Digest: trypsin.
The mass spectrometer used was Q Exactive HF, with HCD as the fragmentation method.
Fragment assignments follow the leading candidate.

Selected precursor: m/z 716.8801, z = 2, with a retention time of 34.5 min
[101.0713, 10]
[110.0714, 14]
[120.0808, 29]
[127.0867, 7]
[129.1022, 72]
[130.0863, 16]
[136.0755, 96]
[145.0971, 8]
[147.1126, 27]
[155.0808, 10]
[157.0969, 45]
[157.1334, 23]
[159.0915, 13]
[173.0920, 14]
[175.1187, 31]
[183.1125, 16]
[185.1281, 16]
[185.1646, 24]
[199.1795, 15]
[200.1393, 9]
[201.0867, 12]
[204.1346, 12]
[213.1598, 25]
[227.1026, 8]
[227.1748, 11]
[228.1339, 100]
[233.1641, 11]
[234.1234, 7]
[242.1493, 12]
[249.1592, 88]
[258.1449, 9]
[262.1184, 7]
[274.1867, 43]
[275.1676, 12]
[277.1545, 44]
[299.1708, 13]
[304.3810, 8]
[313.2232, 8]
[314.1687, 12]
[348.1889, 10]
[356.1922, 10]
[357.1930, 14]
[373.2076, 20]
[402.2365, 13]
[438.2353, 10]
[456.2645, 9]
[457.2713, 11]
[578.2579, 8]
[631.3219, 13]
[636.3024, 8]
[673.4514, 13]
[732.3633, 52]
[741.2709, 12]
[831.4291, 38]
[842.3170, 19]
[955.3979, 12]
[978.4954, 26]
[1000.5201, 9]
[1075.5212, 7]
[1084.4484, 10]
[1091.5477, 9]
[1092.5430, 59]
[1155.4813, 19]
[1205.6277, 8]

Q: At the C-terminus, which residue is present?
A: Arginine (R).

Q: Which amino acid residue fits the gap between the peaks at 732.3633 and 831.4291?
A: The gap is 99.0658, which matches valine (V), residue mass 99.0684.

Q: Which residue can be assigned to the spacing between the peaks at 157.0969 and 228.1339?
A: The residue mass of alanine (A) is 71.0371, which matches the gap of 71.0370.

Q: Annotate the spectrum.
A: [(101.0713, "Imm-Q"), (120.0808, "Imm-F"), (129.1022, "a2"), (157.0969, "b2"), (175.1187, "y1"), (200.1393, "a3"), (228.1339, "b3"), (274.1867, "y2"), (299.1708, "int. AIN"), (348.1889, "int. FVT"), (438.2353, "b5-NH3"), (732.3633, "y6"), (831.4291, "y7"), (978.4954, "y8"), (1075.5212, "y9-NH3"), (1092.5430, "y9"), (1205.6277, "y10")]

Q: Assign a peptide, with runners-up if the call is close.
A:
#1 GVAINFVTNQDVR | 99%